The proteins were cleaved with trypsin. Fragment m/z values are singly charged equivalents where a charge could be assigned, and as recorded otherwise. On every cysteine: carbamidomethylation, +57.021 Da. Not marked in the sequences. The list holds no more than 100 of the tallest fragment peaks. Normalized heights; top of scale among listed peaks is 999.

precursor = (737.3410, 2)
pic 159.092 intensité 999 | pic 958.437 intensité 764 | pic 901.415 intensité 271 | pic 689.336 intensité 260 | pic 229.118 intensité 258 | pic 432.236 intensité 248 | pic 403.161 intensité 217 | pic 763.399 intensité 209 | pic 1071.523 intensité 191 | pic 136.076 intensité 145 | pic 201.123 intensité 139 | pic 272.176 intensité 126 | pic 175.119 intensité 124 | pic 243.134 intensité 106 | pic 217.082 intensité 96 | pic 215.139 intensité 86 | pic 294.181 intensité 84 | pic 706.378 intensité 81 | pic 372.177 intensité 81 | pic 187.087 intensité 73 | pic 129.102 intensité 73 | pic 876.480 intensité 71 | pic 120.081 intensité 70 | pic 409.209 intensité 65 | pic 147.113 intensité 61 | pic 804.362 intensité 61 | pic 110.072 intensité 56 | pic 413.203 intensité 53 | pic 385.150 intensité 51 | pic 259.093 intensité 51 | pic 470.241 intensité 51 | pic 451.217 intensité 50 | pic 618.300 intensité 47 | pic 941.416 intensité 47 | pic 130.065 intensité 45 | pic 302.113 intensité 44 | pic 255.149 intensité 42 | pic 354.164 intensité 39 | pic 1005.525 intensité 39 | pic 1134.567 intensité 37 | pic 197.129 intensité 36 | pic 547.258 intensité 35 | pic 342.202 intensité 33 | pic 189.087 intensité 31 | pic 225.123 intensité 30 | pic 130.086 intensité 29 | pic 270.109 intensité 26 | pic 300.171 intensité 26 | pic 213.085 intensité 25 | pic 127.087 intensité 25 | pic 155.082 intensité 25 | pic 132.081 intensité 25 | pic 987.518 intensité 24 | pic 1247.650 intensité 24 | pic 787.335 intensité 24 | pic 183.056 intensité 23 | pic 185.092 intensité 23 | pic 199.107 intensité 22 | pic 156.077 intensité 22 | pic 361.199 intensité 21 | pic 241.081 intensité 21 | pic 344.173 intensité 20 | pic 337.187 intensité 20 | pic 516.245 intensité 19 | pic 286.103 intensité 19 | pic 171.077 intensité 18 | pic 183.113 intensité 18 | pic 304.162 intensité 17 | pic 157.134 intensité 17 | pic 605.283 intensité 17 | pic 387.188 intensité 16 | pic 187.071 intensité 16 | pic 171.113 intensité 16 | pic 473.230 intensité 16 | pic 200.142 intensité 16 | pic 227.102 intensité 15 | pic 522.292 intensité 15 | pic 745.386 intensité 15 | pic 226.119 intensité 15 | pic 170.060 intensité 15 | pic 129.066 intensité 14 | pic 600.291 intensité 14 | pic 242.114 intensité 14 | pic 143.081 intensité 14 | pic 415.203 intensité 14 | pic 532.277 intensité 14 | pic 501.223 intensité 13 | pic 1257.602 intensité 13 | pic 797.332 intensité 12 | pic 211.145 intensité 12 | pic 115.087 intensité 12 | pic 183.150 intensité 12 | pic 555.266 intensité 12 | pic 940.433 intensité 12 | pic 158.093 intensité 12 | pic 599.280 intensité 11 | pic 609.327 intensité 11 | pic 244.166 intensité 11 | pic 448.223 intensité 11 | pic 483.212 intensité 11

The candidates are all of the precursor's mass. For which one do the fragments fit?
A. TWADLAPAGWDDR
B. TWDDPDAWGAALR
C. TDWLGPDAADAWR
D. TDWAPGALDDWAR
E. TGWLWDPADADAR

Candidate C.

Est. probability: 99%
Fragment matches: internal AA-CO 115.087, internal GP-CO 127.087, internal AA 143.081, internal GP 155.082, y1-NH3 158.093, imm(W) 159.092, internal LG 171.113, y1 175.119, internal PD-CO 185.092, internal DA 187.071, a2 189.087, internal PD 213.085, b2 217.082, internal GPD 270.109, internal WL-CO 272.176, internal WL 300.171, internal DW 302.113, y2-NH3 344.173, y2 361.199, b3-H2O 385.150, b3 403.161, y3 432.236, y8(2+) 451.217, b4 516.245, y4 547.258, y5-H2O 600.291, y5 618.300, y6 689.336, y7-NH3 787.335, y7 804.362, y8 901.415, y9-H2O 940.433, y9-NH3 941.416, y9 958.437, y10 1071.523, y11 1257.602